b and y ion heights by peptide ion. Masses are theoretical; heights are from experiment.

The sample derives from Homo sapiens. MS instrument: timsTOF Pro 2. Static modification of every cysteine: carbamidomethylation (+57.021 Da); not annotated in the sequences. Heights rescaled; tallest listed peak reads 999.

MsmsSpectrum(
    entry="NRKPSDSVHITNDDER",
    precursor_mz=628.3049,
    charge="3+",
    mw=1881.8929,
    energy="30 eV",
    peakList={304.162: (526, "y2"), 442.733: (804, "b8^2"), 567.804: (774, "b10^2"), 593.278: (668, "y10^2"), 698.358: (623, "b6"), 749.306: (180, "y6"), 790.377: (458, "b14^2"), 854.898: (413, "b15^2"), 862.390: (376, "y7"), 884.458: (999, "b8"), 999.449: (571, "y8")}
)

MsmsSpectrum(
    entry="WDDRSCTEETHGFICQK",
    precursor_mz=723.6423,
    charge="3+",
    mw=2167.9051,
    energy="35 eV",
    peakList={435.202: (658, "y3"), 495.745: (589, "y8^2"), 548.286: (435, "y4"), 695.354: (649, "y5"), 709.276: (529, "b11^2"), 737.786: (760, "b12^2"), 752.376: (819, "y6"), 798.843: (726, "y13^2"), 811.320: (606, "b13^2"), 820.304: (615, "b6"), 867.862: (811, "b14^2"), 889.435: (452, "y7"), 947.878: (999, "b15^2"), 1011.907: (768, "b16^2"), 1050.395: (487, "b8"), 1119.525: (546, "y9"), 1179.437: (376, "b9"), 1280.485: (452, "b10")}
)

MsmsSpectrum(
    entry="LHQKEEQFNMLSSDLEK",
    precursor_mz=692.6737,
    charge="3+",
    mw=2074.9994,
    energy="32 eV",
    peakList={251.150: (471, "b2"), 379.209: (415, "b3"), 389.239: (346, "y3"), 396.211: (641, "y7^2"), 461.731: (452, "y8^2"), 504.266: (446, "y4"), 577.783: (641, "b9^2"), 591.298: (364, "y5"), 592.287: (666, "y10^2"), 636.346: (327, "b5"), 643.303: (999, "b10^2"), 678.330: (961, "y6"), 699.845: (616, "b11^2"), 743.361: (886, "b12^2"), 765.389: (308, "b6"), 791.415: (722, "y7"), 844.391: (383, "b14^2"), 893.448: (132, "b7"), 913.435: (358, "y15^2"), 922.455: (371, "y8"), 1036.498: (57, "y9"), 1040.516: (214, "b8"), 1154.559: (283, "b9"), 1183.566: (371, "y10"), 1285.599: (63, "b10")}
)

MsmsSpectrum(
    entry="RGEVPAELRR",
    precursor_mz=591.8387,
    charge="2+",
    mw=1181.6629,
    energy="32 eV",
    peakList={444.304: (714, "y3"), 739.373: (999, "b7"), 741.437: (881, "y6"), 840.505: (588, "y7"), 1008.559: (319, "b9")}
)

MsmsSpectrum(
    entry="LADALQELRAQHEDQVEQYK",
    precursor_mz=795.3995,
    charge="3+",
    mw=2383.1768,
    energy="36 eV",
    peakList={300.155: (569, "b3"), 371.193: (601, "b4"), 438.235: (999, "y3"), 484.277: (520, "b5"), 505.785: (658, "b9^2"), 567.277: (357, "y4"), 588.270: (211, "y9^2"), 612.335: (366, "b6"), 666.346: (682, "y5"), 738.384: (577, "b13^2"), 741.378: (512, "b7"), 765.868: (650, "y12^2"), 794.404: (187, "y6"), 795.897: (707, "b14^2"), 822.410: (544, "y13^2"), 859.926: (162, "b15^2"), 886.932: (853, "y14^2"), 909.431: (146, "y7"), 950.961: (650, "y15^2"), 973.982: (845, "b17^2"), 1007.503: (495, "y16^2"), 1038.011: (252, "b18^2"), 1038.474: (544, "y8"), 1043.022: (666, "y17^2"), 1081.600: (585, "b10"), 1100.535: (447, "y18^2"), 1119.543: (487, "b19^2"), 1136.054: (382, "y19^2"), 1175.533: (309, "y9"), 1209.659: (81, "b11")}
)

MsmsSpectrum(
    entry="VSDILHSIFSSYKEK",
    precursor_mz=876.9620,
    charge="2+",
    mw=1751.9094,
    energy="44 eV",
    peakList={404.250: (94, "y3"), 415.219: (416, "b4"), 528.303: (375, "b5"), 567.314: (219, "y4"), 654.346: (531, "y5"), 665.362: (260, "b6"), 741.378: (468, "y6"), 752.394: (416, "b7"), 865.478: (635, "b8"), 888.446: (999, "y7"), 1001.530: (666, "y8"), 1012.546: (531, "b9"), 1088.562: (479, "y9"), 1225.621: (114, "y10"), 1338.705: (624, "y11")}
)

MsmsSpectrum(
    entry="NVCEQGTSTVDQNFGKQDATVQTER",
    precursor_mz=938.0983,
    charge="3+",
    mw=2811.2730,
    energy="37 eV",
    peakList={214.119: (806, "b2"), 374.149: (693, "b3"), 503.192: (878, "b4"), 533.268: (330, "y4"), 588.304: (596, "y10^2"), 631.250: (637, "b5"), 632.336: (250, "y5"), 688.272: (604, "b6"), 789.320: (999, "b7"), 804.421: (387, "y7"), 811.400: (620, "y14^2"), 868.914: (298, "y15^2"), 919.448: (846, "y8"), 968.972: (660, "y17^2"), 977.399: (274, "b9"), 1012.488: (604, "y18^2"), 1047.506: (628, "y9"), 1063.011: (830, "y19^2"), 1076.468: (540, "b10"), 1090.979: (556, "b20^2"), 1091.522: (894, "y20^2"), 1155.552: (677, "y21^2"), 1220.073: (725, "y22^2"), 1232.623: (169, "y11"), 1300.088: (596, "y23^2")}
)

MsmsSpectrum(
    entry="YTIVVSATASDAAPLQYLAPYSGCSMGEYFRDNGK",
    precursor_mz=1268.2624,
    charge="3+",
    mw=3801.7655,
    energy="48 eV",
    peakList={265.118: (674, "b2"), 477.271: (927, "b4"), 576.339: (951, "b5"), 663.371: (855, "b6"), 734.408: (578, "b7"), 835.456: (638, "b8"), 906.493: (229, "b9"), 993.525: (782, "b10"), 1107.983: (963, "y19^2"), 1108.552: (505, "b11"), 1179.589: (782, "b12"), 1277.080: (108, "y22^2"), 1348.118: (541, "y24^2"), 1405.631: (999, "y25^2"), 1449.147: (650, "y26^2"), 1484.666: (795, "y27^2"), 1535.189: (421, "y28^2"), 1570.708: (590, "y29^2"), 1614.224: (614, "y30^2")}
)

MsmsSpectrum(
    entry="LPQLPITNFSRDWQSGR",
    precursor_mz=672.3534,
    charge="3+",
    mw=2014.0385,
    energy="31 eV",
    peakList={211.144: (860, "b2"), 339.203: (437, "b3"), 452.287: (340, "b4"), 633.310: (375, "y5"), 677.318: (513, "y11^2"), 782.387: (999, "y13^2"), 838.929: (576, "y14^2"), 902.958: (902, "y15^2"), 904.438: (493, "y7"), 951.484: (555, "y16^2")}
)

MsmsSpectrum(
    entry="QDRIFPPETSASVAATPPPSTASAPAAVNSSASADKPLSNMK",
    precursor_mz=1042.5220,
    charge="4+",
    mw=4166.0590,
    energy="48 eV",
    peakList={139.580: (107, "y2^2"), 592.312: (107, "y5"), 621.809: (880, "b11^2"), 665.325: (904, "b12^2"), 689.365: (999, "y6"), 785.897: (238, "b15^2"), 817.460: (535, "y7"), 983.495: (928, "b8"), 1248.624: (928, "y26^2"), 1248.625: (535, "y12"), 1299.147: (619, "y27^2")}
)

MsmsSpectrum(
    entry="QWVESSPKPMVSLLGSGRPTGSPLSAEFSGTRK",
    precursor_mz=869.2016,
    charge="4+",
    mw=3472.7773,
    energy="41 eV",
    peakList={348.195: (999, "y6^2"), 414.214: (541, "b3"), 461.283: (691, "y4"), 548.315: (850, "y5"), 630.288: (448, "b5"), 695.383: (607, "y6"), 717.320: (588, "b6"), 791.919: (775, "b14^2"), 824.426: (551, "y7"), 895.463: (514, "y8"), 946.485: (541, "y19^2"), 982.495: (336, "y9"), 1269.630: (439, "b11"), 1290.168: (420, "b25^2")}
)

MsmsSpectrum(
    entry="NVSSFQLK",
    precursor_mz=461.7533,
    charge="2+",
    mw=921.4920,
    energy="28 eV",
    peakList={388.255: (179, "y3"), 535.324: (284, "y4"), 622.356: (447, "y5"), 709.388: (999, "y6"), 808.456: (394, "y7")}
)

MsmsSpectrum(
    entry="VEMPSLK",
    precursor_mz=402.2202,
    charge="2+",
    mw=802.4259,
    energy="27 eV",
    peakList={260.197: (488, "y2"), 347.229: (345, "y3"), 444.282: (660, "y4"), 575.322: (999, "y5"), 704.365: (696, "y6")}
)